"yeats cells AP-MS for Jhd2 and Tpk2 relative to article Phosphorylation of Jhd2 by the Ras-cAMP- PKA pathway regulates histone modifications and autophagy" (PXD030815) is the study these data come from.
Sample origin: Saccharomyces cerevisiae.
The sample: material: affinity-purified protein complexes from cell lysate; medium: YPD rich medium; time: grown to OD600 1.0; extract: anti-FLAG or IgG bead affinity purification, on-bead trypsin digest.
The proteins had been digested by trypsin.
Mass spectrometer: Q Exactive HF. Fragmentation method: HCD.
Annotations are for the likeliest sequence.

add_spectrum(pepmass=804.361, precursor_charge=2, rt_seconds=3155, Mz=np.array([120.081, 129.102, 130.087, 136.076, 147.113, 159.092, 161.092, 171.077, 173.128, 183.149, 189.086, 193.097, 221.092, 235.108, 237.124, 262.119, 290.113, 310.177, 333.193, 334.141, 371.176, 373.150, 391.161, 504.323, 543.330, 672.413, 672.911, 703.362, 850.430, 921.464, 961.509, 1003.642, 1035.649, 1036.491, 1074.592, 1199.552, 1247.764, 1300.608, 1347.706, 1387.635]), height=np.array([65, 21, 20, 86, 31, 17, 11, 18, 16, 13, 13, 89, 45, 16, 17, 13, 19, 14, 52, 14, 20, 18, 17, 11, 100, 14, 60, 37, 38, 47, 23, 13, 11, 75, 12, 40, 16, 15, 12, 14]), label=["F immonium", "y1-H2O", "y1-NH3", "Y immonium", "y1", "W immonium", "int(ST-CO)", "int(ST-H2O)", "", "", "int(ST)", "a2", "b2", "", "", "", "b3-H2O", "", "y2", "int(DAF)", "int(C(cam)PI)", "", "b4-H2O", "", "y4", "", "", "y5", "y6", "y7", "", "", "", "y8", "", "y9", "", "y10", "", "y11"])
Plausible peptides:
- GYSTYDAFC(cam)PIWK [99%]
PTMs: carbamidomethylation on C9 | Calculated mass: 1606.7126 Da | Cleavages seen: 10 of 12 | Source protein: V-type proton ATPase catalytic subunit A (VMA1, P17255) | Protein positions: 985-997 | Observed mass: 1606.707 Da | Specificity: one end was not made by the enzyme | Order taken from the database: G1-Y2, P10-I11